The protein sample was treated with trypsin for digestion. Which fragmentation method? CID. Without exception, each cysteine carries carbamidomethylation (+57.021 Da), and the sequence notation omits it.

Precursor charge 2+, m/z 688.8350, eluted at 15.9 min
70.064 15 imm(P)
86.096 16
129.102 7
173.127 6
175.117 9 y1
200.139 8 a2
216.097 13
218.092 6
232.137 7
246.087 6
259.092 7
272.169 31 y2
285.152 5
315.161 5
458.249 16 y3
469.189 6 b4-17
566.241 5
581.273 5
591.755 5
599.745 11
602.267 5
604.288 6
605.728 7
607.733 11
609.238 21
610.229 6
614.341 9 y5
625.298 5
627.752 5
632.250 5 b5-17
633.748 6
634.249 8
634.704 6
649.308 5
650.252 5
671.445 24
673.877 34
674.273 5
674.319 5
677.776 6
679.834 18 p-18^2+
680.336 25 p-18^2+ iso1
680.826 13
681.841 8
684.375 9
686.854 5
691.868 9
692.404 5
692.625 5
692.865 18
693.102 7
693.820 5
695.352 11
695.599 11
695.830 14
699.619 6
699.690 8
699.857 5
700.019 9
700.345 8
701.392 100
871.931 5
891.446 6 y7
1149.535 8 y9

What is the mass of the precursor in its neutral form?
The value is 1375.655 Da, the product of (m/z − 1.00728) and 2.

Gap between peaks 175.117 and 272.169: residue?
The gap is 97.052, which matches proline (P), residue mass 97.053.

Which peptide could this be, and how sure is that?
1) QVEEYNGVWPR (almost certain, 99%)

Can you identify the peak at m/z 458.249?
The identity of the m/z 458.249 peak is y3: the last 3 residues (WPR), charge 1+.

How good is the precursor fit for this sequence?
By calculation the m/z is 688.8333, which means an error of +2.5 ppm.

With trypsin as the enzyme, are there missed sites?
No.